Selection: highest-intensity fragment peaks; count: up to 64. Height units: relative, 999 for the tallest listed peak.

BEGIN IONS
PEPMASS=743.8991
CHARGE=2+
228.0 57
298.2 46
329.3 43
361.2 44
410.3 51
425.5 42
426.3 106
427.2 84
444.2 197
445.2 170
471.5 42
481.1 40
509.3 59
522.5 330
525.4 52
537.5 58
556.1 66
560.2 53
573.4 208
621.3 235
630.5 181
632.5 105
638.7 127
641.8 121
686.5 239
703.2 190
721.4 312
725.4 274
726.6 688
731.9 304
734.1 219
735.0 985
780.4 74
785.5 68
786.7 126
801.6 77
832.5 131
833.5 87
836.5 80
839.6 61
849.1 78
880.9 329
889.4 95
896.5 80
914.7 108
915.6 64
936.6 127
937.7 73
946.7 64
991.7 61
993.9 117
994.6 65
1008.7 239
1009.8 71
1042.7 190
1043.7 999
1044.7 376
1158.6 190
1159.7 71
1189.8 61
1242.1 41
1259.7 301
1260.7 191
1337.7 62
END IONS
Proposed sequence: LNTDPM(+15.99)LLQFFK(+4.03), very strong
Modified residues: oxidation on M6 and a SILAC label on K12
Explained intensity: 47%
Backbone bonds with an ion: 8 of 11
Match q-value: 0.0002
Source protein: Ubiquitin carboxyl-terminal hydrolase 7 (USP7, Q93009)
Residues: 830-841
Measured neutral mass: 1485.784 Da
Residues the ladder does not order: L1-N2, M6-L7, F11-K12
Peak annotations: y8 at 1043.7, precursor-H2O++ at 735.0, y8 13C at 1044.7, y8++ at 522.5, y10 at 1259.7, y5 at 686.5, y4 at 573.4, b4 at 444.2, y10 13C at 1260.7, b9 at 1042.7, y9 at 1158.6, y10++ at 630.5, b4-H2O at 426.3, b8-H2O at 896.5, b7 at 801.6, y9 13C at 1159.7, y7 at 946.7, b10 at 1189.8, y2 at 298.2, b3 at 329.3

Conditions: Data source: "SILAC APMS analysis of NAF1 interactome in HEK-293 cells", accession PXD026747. The sample analysed here came from Homo sapiens. Conditions of this sample: strain: Flp-In T-REx 293; material: cells; time: 3 h induction. Protein cleavage by trypsin. Acquired on LTQ Orbitrap Elite. MS2 resolution: low (0.5 m/z tolerance).